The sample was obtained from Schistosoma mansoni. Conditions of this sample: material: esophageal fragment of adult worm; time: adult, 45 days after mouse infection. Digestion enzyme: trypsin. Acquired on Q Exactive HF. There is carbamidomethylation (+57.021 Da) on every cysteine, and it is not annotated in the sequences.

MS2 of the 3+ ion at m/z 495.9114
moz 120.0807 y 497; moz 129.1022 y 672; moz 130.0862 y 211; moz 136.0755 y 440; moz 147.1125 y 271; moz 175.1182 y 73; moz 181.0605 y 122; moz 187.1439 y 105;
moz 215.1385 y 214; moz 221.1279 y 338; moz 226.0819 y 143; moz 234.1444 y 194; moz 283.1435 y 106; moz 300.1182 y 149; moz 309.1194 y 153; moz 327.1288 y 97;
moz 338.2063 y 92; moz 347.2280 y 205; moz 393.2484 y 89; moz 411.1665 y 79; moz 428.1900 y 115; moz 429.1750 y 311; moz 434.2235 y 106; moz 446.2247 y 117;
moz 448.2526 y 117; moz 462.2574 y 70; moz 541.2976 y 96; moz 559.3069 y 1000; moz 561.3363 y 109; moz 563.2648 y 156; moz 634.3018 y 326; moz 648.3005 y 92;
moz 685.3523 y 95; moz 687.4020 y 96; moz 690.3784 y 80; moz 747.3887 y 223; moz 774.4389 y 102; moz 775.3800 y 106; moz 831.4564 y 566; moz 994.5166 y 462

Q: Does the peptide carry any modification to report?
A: Negative.

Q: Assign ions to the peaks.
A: {"120.0807": "immonium F", "129.1022": "y1-H2O", "130.0862": "y1-NH3", "136.0755": "immonium Y", "147.1125": "y1", "226.0819": "b2-H2O", "300.1182": "int(PDS)", "327.1288": "b3-H2O", "347.2280": "y3", "462.2574": "y4", "541.2976": "y5-H2O", "559.3069": "y5", "687.4020": "y6", "774.4389": "y7", "831.4564": "y8", "994.5166": "y9"}

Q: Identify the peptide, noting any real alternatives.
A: ENTFYGSKPDSLK (confident, 99%)

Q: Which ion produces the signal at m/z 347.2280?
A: m/z 347.2280: y3, the last 3 residues (SLK), charge 1+.

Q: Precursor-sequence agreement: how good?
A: Computed m/z 495.9122, giving -1.6 ppm error.

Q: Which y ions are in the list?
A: y1, y3, y4, y5, y6, y7, y8 and y9.

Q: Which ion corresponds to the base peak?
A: That peak, m/z 559.3069, is y5: the last 5 residues (PDSLK), charge 1+.